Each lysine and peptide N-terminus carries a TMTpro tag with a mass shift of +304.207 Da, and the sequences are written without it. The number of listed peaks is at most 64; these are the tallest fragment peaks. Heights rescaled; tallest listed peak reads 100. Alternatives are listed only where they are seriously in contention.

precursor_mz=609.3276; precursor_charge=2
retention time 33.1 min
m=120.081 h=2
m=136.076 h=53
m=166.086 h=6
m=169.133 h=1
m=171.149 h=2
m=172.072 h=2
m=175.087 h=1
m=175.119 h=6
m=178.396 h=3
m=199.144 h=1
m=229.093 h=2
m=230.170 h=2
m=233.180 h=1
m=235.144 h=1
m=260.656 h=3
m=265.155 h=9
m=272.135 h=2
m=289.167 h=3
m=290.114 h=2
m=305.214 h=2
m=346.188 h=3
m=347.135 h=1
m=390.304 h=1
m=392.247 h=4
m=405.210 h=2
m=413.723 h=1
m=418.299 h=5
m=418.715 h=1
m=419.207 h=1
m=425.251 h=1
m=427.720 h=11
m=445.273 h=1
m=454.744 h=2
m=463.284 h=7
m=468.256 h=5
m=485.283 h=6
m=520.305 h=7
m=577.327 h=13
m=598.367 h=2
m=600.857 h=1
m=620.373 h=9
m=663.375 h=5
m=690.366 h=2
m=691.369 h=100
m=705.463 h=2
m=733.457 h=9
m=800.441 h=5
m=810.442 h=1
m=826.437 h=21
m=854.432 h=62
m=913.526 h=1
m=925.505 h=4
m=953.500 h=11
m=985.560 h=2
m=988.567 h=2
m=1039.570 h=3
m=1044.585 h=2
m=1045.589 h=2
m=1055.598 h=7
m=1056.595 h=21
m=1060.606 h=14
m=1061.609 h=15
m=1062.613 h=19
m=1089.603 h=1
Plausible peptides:
* SAGGNYVVF | 0.99
Molecular formula: C50[13C]7H85N11[15N]2O16; Error: -0.5 ppm; Matched intensity: 63%; Bond coverage: 8 of 8; Protein: Nascent polypeptide-associated complex subunit alpha (EGD2, P38879); Measured neutral mass: 1216.641 Da; Residues the ladder does not order: none
Interpreted peaks: 166.09 (y1+), 265.16 (y2+), 392.25 (b1+), 463.28 (b2+), 520.31 (b3+), 577.33 (b4+), 691.37 (b5+), 854.43 (b6+), 953.50 (b7+), 445.27 (b2-H2O+), 663.38 (a5+), 826.44 (a6+), 925.51 (a7+), 171.15 (int. VV-CO), 172.07 (int. GN), 199.14 (int. VV), 229.09 (int. GGN), 120.08 (F immonium), 136.08 (Y immonium), 305.21 (intact tag)

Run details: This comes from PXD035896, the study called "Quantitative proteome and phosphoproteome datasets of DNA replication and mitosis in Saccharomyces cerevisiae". The specimen is from Saccharomyces cerevisiae. Sample conditions: strain: W303; material: cells; genotype: wild type; medium: YEPD (yeast extract, peptone, glucose); method: TMT isobaric labelling. Digestion of the proteins employed trypsin. Method used for fragmentation: HCD.